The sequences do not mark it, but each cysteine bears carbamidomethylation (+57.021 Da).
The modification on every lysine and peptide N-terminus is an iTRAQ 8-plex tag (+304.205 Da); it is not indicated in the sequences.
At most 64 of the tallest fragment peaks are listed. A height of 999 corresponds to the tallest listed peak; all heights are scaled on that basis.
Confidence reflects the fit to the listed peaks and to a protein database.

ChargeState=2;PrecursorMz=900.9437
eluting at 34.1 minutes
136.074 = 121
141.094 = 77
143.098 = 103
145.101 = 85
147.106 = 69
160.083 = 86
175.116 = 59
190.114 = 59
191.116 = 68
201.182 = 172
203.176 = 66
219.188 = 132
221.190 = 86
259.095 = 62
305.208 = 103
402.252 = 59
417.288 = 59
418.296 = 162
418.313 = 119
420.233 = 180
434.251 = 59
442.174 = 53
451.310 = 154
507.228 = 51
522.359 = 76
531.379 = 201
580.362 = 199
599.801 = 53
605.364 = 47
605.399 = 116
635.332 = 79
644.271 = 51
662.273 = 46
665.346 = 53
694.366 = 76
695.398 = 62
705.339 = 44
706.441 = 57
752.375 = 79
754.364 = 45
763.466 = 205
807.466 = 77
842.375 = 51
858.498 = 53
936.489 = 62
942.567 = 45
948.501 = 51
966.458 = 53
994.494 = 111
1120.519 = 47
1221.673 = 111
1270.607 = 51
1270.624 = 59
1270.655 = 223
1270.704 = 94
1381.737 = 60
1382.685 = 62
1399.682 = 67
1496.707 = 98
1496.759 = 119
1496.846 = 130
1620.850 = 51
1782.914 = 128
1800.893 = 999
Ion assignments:
y1 +R 175.116
y4 +LGG 402.252
y6 +YE 694.366
y8 +EL 936.489
b1 +D 420.233
b4 +NMS 752.375
b6 +LE 994.494
b8 +LY 1270.624
b9 +E 1399.682
immonium Y 136.074
ID: DNMSLELYELGGR
Confidence in the match: 0.90
Modified residues: only the fixed ones | Chemical formula: C70[13C]7H125N20[15N]O26S | Calculated mass: 1799.9031 Da | Precursor mass error: -16.8 ppm | Share of listed intensity explained: 13% | Bond coverage: 8 of 12 | From protein: Glucose-6-phosphate 1-dehydrogenase (Ahy_A06g027291, A0A445CN56) | Protein positions: 1058-1070 | Taxon: Arachis hypogaea | Measured neutral mass: 1799.873 Da

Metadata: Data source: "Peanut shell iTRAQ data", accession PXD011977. Species: Arachis hypogaea. iTRAQ-labelled peptides pooled, fractionated by high-pH (pH 9.8) reversed-phase HPLC on a Prominence system, fractions analysed on a TripleTOF 5600. Sample conditions: run type: fraction series; material: shell; extract: high-pH reversed-phase peptide fraction; itraq channels: mixed treatment conditions. Digestion: trypsin. Instrument used: TripleTOF 5600.